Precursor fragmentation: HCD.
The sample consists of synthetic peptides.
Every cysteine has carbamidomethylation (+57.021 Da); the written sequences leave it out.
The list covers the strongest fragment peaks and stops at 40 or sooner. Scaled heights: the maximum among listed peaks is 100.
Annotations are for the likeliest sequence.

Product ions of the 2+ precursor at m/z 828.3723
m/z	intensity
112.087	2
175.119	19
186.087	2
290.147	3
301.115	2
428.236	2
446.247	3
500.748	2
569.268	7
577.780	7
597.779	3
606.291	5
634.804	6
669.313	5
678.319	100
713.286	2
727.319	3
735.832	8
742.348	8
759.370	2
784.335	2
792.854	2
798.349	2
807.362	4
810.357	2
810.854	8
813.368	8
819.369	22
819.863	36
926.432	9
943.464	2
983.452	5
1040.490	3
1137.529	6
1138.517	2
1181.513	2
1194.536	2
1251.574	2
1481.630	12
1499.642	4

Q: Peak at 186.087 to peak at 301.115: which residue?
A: That is a gap of 115.028, so it matches aspartate (D) (residue mass 115.027).

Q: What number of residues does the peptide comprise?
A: Peptide length = 17 residues.

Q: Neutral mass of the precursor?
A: 1654.730 Da, found by subtracting 1.00728 from the m/z and multiplying the difference by 2.

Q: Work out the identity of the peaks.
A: y1 +R (175.119) | y2 +D (290.147) | y3 +R (446.247) | y6 +PSE (759.370) | y8 +PS (943.464) | y9++ +G (500.748) | y11++ +PG (577.780) | y12++ +G (606.291) | y13++ +G (634.804) | y14++ +S (678.319) | y15++ +D (735.832) | y16++ +N (792.854) | b2 +AN (186.087) | b3 +D (301.115) | b9 (713.286) | b16 (1481.630) | y3-H2O (428.236) | y6-NH3 (742.348) | y8-NH3 (926.432) | y9-NH3 (983.452) | y11-NH3 (1137.529) | y11-NH3++ (569.268) | y12-NH3++ (597.779) | y13-NH3 (1251.574) | y14-H2O++ (669.313) | y15-NH3++ (727.319) | y16-NH3++ (784.335) | precursor-H2O++ (819.369) | precursor-NH3++ (819.863) | R-NH3 immonium (112.087)

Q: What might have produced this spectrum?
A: {"ANDSGGPGGPSPSERDR": "high"}

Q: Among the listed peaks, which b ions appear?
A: b2, b3, b9 and b16.